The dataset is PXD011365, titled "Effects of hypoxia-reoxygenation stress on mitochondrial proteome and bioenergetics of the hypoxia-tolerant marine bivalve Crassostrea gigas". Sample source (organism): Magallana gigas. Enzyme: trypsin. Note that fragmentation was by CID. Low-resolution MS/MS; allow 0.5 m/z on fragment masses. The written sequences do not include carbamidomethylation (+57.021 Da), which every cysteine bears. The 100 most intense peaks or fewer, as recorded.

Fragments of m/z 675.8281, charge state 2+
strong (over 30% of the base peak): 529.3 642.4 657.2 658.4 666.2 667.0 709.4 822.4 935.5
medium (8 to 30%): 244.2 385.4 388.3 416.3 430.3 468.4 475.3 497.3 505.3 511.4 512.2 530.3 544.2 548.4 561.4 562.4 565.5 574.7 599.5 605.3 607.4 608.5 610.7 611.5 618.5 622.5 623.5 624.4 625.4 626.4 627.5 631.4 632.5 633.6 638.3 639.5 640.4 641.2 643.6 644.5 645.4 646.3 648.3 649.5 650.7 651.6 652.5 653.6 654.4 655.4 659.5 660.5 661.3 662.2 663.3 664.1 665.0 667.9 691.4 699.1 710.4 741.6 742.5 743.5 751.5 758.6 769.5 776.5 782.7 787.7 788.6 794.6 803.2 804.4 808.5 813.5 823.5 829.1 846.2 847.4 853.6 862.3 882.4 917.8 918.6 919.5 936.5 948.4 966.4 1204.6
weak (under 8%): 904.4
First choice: SDNVLLGM[Oxidation]N[Deamidated]GSVK
ID confidence: good, 85%
Other possibilities: none in contention
Formula: C55H95N15O22S; Precursor error: -5.9 ppm; Matched intensity: 36%; Bonds covered: 6 of 12; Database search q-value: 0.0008
Annotated peaks: 416.3: b4; 468.4: y9^2+; 505.3: y5; 512.2: b5-NH3; 529.3: b5; 530.3: b5 13C; 625.4: b6-NH3; 626.4: b6-NH3 13C; 632.5: y12^2+; 642.4: b6; 643.6: b6 13C; 667.0: p-H2O^2+; 709.4: y7; 710.4: y7 13C; 822.4: y8; 823.5: y8 13C; 935.5: y9; 936.5: y9 13C; 1204.6: b12